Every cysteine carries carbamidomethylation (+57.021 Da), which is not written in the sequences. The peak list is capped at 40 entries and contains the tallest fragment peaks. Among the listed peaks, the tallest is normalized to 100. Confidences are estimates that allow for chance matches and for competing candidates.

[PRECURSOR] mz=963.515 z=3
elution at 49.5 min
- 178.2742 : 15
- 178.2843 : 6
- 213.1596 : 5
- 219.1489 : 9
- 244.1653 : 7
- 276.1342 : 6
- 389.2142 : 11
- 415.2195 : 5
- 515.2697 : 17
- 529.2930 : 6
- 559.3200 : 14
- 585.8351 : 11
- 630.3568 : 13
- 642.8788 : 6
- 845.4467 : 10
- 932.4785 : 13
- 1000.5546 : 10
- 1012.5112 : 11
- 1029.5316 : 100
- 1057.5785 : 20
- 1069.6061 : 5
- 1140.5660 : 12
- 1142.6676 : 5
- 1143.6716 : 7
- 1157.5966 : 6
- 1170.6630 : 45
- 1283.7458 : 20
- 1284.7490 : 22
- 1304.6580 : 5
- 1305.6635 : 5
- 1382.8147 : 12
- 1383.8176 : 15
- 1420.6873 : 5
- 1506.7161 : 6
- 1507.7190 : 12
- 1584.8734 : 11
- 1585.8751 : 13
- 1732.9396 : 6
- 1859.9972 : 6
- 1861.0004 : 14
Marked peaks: 389.2142 (y3 +NQK) | 559.3200 (y5 +GL) | 630.3568 (y6 +A) | 845.4467 (y8 +SQ) | 932.4785 (y9 +S) | 1029.5316 (y10 +P) | 515.2697 (y10++) | 1157.5966 (y11 +Q) | 1304.6580 (y12 +F) | 1506.7161 (y14 +SD) | 1000.5546 (b8) | 1057.5785 (b9 +G) | 529.2930 (b9++) | 1170.6630 (b10 +I) | 585.8351 (b10++) | 1283.7458 (b11 +I) | 1382.8147 (b12 +V) | 1584.8734 (b14 +SD) | 1859.9972 (b16 +FQ) | 1012.5112 (y10-NH3) | 1140.5660 (y11-NH3) | 219.1489 (a2) | 1142.6676 (a10) | 213.1596 (int IV) | 276.1342 (int FQ) | 415.2195 (int IVSD) | 1143.6716 (a10 M+1) | 1284.7490 (b11 M+1) | 1305.6635 (y12 M+1) | 1383.8176 (b12 M+1) | 1585.8751 (b14 M+1) | 1861.0004 (b16 M+1)
Likeliest peptide: FVENIRQLGIIVSDFQPSSQAGLNQK
Chance of being right: 99%
PTMs: none | Molecular formula: C128H206N36O40 | Monoisotopic mass: 2887.5192 Da | Explained intensity: 88% | Cleavages seen: 13 of 25 | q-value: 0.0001 | From protein: Mediator of RNA polymerase II transcription subunit 10 (MED10, Q9BTT4) | Location: 15-40 | Taxon: Homo sapiens

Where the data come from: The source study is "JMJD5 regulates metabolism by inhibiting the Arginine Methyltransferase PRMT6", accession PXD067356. Species in the dataset: Homo sapiens and Mus musculus. PAC digest on HILIC beads (KingFisher) with trypsin; nanoLC on 25 cm Aurora C18 column, 70 min gradient; Orbitrap Fusion Lumos, DIA mode (45 windows). The sample: genotype: JMJD5 wild type. Digestion protease: trypsin. Spectra were recorded on Orbitrap Fusion Lumos using HCD fragmentation.